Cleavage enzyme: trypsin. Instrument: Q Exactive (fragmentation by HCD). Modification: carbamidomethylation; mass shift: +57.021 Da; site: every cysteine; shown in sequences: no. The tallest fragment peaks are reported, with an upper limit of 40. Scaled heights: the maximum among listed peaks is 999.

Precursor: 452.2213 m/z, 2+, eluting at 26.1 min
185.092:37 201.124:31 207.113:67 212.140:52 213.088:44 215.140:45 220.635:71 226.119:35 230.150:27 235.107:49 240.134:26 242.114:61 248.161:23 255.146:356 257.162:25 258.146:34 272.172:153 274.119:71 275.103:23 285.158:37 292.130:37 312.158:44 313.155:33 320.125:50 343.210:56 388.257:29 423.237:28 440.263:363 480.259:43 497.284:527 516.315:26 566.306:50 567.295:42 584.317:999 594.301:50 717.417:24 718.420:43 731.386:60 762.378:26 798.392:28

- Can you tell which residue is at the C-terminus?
  Arginine, written R.

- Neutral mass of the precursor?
  (m/z − 1.00728) × 2 = 902.428 Da.

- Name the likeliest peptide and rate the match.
  DGFSGPAPR - 0.99

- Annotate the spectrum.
  207.113 int. FS-CO; 220.635 y(4)++; 226.119 int. GPA; 235.107 int. FS; 242.114 int. SGP; 255.146 y(2)-NH3; 272.172 y(2); 292.130 a(3); 320.125 b(3); 343.210 y(3); 423.237 y(4)-NH3; 440.263 y(4); 480.259 y(5)-NH3; 497.284 y(5); 566.306 y(6)-H2O; 567.295 y(6)-NH3; 584.317 y(6); 731.386 y(7)

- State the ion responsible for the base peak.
  The signal at m/z 584.317 is annotated y(6): the last 6 residues (SGPAPR), charge 1+.

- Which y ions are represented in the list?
  y2, y3, y4, y5, y6 and y7.

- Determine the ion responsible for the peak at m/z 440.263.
  You are looking at y(4) at m/z 440.263, which corresponds to the last 4 residues (PAPR), charge 1+.

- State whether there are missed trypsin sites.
  No.